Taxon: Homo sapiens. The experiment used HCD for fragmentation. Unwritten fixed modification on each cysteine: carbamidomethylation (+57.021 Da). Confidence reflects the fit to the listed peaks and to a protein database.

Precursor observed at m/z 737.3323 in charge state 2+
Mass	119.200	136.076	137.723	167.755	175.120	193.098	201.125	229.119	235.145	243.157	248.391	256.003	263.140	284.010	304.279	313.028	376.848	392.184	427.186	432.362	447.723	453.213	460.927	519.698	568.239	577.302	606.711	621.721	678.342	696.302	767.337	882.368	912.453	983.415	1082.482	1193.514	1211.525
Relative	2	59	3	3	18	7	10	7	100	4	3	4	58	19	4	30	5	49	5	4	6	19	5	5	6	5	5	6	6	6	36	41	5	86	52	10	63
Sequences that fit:
1. YVEVTDAQDYDR: 0.99
Chemical formula: C63H92N16O25
Calculated monoisotopic mass: 1472.6420 Da
Mass error: +5.5 ppm
Matched intensity: 82%
Backbone bonds with an ion: 9 of 11
Organism: Homo sapiens
Residues the ladder does not order: Y1-V2, Y10-D11
Peak assignments:
235.145: a2
983.415: y8
1211.525: y10
136.076: Imm-Y
263.140: b2
1082.482: y9
392.184: b3
882.368: y7
767.337: y6
453.213: y3
175.120: y1
1193.514: y10-H2O
201.125: int(VT)
229.119: int(VE)
696.302: y5
568.239: y4